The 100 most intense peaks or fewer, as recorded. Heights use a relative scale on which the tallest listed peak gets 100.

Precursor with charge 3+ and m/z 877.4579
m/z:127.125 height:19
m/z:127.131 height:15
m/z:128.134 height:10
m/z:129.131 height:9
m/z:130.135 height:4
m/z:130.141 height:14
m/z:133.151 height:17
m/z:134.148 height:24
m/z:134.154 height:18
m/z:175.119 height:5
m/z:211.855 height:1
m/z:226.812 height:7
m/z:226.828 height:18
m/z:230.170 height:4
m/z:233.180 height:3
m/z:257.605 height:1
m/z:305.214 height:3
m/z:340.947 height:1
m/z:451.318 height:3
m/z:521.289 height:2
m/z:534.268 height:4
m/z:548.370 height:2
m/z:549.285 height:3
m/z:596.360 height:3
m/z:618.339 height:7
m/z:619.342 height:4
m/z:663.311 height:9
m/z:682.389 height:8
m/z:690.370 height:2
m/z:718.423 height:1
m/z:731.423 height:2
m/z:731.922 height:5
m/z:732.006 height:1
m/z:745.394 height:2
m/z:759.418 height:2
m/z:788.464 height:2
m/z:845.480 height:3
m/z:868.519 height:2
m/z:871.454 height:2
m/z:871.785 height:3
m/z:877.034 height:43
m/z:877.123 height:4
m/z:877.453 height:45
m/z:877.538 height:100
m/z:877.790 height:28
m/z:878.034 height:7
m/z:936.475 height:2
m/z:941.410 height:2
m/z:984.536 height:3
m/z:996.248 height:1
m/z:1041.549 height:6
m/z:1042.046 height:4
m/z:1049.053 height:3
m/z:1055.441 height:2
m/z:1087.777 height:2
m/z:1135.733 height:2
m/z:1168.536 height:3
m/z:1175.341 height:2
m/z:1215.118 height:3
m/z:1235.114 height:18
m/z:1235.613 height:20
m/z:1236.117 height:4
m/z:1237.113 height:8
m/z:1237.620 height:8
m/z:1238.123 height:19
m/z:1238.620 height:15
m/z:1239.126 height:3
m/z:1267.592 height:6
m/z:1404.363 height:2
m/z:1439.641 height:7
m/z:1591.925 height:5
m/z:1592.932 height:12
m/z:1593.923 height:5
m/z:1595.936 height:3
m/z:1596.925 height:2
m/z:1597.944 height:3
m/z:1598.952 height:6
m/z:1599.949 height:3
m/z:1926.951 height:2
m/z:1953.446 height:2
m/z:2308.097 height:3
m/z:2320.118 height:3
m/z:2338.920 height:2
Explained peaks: 175.119 = y1 +R, 534.268 = y4 +VME, 663.311 = y5 +E, 941.410 = y7 +YD, 1055.441 = y8 +N, 1168.536 = y9 +L, 1267.592 = y10 +V, 1439.641 = y12 +GD, 936.475 = y13²⁺ +K(+304.21), 1041.549 = y15²⁺ +PI, 549.285 = b2 +(+304.21)-S(+27.99)E, 759.418 = b4 +PI, 596.360 = b5²⁺ +K(+304.21), 682.389 = b7²⁺ +GD, 731.922 = b8²⁺ +V, 788.464 = b9²⁺ +L, 845.480 = b10²⁺ +N, 984.536 = b12²⁺ +YD, 1049.053 = b13²⁺ +E, 521.289 = a2, 618.339 = a3, 731.423 = a4, 871.454 = prec-H2O³⁺, 877.453 = prec³⁺, 305.214 = cleaved tag, 127.125 = reporter, 127.131 = reporter, 128.134 = reporter, 129.131 = reporter, 130.135 = reporter, 130.141 = reporter, 133.151 = reporter, 134.148 = reporter, 134.154 = reporter, 619.342 = a3 isotope, 871.785 = prec-H2O³⁺ isotope, 877.790 = prec³⁺ isotope, 1042.046 = y15²⁺ isotope
Sequences that fit:
#1 (+304.21)-S(+27.99)EPIK(+304.21)GDVLNYDEVMER | high
Elemental formula: C102[13C]14H186N24[15N]4O38S; Theoretical neutral mass: 2629.3555 Da; Precursor mass error: -1.4 ppm; Intensity explained: 46%; Bond coverage: 10 of 16; Order not shown by the fragments: S1-E2, P3-I4, G6-D7, Y11-D12, V14-E16

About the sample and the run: Proteins were subjected to digestion with trypsin. Analysis was carried out on Orbitrap Fusion Lumos.